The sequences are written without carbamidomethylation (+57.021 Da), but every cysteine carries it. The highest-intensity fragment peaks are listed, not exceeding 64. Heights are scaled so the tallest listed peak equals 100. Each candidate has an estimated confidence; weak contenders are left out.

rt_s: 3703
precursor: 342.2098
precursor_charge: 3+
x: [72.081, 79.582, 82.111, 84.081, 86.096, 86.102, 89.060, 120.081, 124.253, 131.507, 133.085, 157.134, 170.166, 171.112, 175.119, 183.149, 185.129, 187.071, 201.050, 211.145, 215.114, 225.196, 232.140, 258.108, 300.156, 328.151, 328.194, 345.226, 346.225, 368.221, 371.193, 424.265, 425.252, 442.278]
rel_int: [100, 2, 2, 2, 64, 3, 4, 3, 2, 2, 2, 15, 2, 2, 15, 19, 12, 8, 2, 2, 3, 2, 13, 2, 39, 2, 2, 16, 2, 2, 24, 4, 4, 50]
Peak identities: imm V 72.08, imm L/I 86.10, a(2) 157.13, internal IG 171.11, y(1) 175.12, internal PI-CO 183.15, b(2) 185.13, internal DA 187.07, internal PI 211.15, y(2)-NH3 215.11, y(2) 232.14, b(3) 300.16, y(3)-NH3 328.19, y(3) 345.23, b(4) 371.19, y(4)-H2O 424.27, y(4)-NH3 425.25, y(4) 442.28
Top candidate: AIDALVPIGR - possible, 55%; or AIDAIVPIGR - possible, 40%
The I/L forms fit the peaks equally well.

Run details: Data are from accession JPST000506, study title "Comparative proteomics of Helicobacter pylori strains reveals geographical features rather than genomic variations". Conditions of this sample: organism: Helicobacter pylori. Proteolysis: trypsin.